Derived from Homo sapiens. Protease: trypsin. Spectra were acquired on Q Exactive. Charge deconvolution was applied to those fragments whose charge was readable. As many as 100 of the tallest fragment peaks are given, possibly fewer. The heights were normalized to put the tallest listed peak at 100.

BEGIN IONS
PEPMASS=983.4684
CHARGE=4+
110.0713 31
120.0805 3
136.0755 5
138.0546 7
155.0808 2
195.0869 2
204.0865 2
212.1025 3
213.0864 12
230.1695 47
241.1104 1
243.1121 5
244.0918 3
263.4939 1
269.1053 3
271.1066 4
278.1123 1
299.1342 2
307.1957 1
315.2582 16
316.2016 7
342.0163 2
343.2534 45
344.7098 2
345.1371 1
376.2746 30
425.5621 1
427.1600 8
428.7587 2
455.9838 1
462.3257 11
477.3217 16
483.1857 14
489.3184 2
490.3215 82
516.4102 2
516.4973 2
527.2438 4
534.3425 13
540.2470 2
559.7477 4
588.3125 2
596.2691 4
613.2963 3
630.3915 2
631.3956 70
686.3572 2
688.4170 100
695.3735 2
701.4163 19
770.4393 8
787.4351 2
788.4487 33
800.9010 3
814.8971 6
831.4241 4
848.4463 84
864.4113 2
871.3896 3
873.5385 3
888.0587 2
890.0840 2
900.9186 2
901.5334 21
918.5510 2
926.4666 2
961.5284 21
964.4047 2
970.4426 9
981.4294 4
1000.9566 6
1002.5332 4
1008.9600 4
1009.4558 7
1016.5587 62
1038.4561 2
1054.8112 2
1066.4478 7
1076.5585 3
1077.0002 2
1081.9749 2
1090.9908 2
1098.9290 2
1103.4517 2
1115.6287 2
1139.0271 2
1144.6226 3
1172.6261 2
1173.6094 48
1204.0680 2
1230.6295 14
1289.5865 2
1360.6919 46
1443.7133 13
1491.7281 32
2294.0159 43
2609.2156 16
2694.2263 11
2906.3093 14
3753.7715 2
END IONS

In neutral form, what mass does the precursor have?
By the relation M = (m/z − 1.00728) × 4, M is 3929.844 Da.

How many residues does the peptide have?
Length: 31 residues.

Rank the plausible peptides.
(+229.16)-LFPNSLDQTDMHGDSEYNIM(+15.99)FGPDIC(+57.02)GPGTK(+229.16)
Conf.: very strong
Other candidates: none found

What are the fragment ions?
- 376.2746: y(1)
- 477.3217: y(2)
- 534.3425: y(3)
- 631.3956: y(4)
- 316.2016: y(4)++
- 688.4170: y(5)
- 344.7098: y(5)++
- 848.4463: y(6)
- 961.5284: y(7)
- 1076.5585: y(8)
- 1173.6094: y(9)
- 1230.6295: y(10)
- 343.2534: b(1)
- 490.3215: b(2)
- 701.4163: b(4)
- 788.4487: b(5)
- 901.5334: b(6)
- 1016.5587: b(7)
- 1144.6226: b(8)
- 1360.6919: b(10)
- 1491.7281: b(11)
- 814.8971: b(12)++
- 900.9186: b(14)++
- 1008.9600: b(16)++
- 2294.0159: b(18)
- 307.1957: y(4)-H2O++
- 831.4241: y(6)-NH3
- 770.4393: b(5)-H2O
- 1081.9749: b(17)-NH3++
- 2694.2263: b(22)-CH4SO
- 2906.3093: b(24)-CH4SO
- 315.2582: a(1)
- 462.3257: a(2)
- 873.5385: a(6)
- 155.0808: int GP
- 195.0869: int HG
- 212.1025: int PN
- 213.0864: int PD
- 241.1104: int MH-CO
- 244.0918: int DQ
- 269.1053: int MH
- 278.1123: int YN
- 299.1342: int PNS
- 345.1371: int DQT
- 527.2438: int PNSLD
- 110.0713: imm(H)
- 120.0805: imm(F)
- 136.0755: imm(Y)
- 230.1695: whole tag
- 1009.4558: b(16)++ M+1

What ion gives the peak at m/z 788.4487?
The peak at m/z 788.4487 is b(5): the first 5 residues (LFPNS), charge 1+.